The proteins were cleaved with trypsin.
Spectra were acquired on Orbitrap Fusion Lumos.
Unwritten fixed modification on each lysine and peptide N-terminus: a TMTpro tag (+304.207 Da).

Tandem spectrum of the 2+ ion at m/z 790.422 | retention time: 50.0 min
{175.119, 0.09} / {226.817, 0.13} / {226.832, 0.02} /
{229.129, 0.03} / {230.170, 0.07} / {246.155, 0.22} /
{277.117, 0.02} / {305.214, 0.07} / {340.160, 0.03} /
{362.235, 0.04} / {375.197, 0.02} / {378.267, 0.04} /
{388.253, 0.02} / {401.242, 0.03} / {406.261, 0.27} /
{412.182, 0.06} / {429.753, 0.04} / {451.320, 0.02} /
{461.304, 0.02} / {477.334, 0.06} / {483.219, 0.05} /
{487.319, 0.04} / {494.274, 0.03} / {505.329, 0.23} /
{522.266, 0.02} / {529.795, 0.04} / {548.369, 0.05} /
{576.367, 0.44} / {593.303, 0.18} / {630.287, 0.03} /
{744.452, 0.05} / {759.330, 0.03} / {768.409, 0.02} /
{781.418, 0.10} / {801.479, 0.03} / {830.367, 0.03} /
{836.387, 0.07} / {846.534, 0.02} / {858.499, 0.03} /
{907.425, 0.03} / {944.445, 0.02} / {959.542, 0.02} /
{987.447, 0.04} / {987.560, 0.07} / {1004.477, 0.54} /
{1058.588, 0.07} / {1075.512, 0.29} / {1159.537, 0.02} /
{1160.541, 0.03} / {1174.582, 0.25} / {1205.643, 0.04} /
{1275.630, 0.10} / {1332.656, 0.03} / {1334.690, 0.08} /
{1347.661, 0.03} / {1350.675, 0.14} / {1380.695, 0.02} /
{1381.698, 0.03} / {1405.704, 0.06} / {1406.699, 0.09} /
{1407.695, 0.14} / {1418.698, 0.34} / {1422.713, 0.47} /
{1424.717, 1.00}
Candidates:
1) TVAPAGGEAFEAR [99%]
Mods: only the fixed ones
Explained intensity: 51%
Cleavages seen: 12 of 12
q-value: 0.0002
Order taken from the database: none
Identified fragments: y1 at 175.119 | y2-NH3 at 229.129 | y2 at 246.155 | int(FE) at 277.117 | whole tag at 305.214 | y3 at 375.197 | a1 at 378.267 | b1 at 406.261 | int(PAGGE) at 412.182 | a2 at 477.334 | int(PAGGEA) at 483.219 | b2-H2O at 487.319 | b2 at 505.329 | y4 at 522.266 | a3 at 548.369 | b3 at 576.367 | y5 at 593.303 | b5 at 744.452 | precursor-H2O²⁺ at 781.418 | b6 at 801.479 | y8 at 836.387 | b7 at 858.499 | y9 at 907.425 | y10-NH3 at 987.447 | y10 at 1004.477 | y11 at 1075.512 | y12 at 1174.582 | b10 at 1205.643 | b11 at 1334.690